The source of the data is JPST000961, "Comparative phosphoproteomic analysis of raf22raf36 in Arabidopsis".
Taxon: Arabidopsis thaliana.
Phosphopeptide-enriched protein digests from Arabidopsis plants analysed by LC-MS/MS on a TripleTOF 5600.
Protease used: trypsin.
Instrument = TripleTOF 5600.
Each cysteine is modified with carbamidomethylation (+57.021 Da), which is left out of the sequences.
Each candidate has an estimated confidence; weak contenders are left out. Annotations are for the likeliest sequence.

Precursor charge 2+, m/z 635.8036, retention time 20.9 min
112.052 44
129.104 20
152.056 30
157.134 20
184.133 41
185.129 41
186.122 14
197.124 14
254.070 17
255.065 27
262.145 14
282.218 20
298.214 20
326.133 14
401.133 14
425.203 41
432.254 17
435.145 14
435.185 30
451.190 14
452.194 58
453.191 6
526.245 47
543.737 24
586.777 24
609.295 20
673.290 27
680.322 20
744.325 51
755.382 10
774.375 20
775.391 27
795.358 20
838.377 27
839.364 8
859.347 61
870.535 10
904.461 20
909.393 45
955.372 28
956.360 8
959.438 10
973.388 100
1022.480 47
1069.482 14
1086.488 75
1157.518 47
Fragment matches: {"129.104": "y1-H2O", "157.134": "a2", "185.129": "b2", "298.214": "b3", "425.203": "y3", "526.245": "y4", "543.737": "y9^2+", "673.290": "y5", "680.322": "y6-CH4SO", "744.325": "y6", "795.358": "y7-CH4SO", "859.347": "y7", "909.393": "y8-CH4SO", "955.372": "y8-H2O", "956.360": "y8-NH3", "973.388": "y8", "1022.480": "y9-CH4SO", "1086.488": "y9", "1157.518": "y10"}
Possible sequences:
- LALNDAM[Oxidation]TYDK, 0.99
Calculated mass: 1269.5911 Da
Error: +1.2 ppm
Explained intensity: 56%
Backbone bonds with an ion: 8 of 10
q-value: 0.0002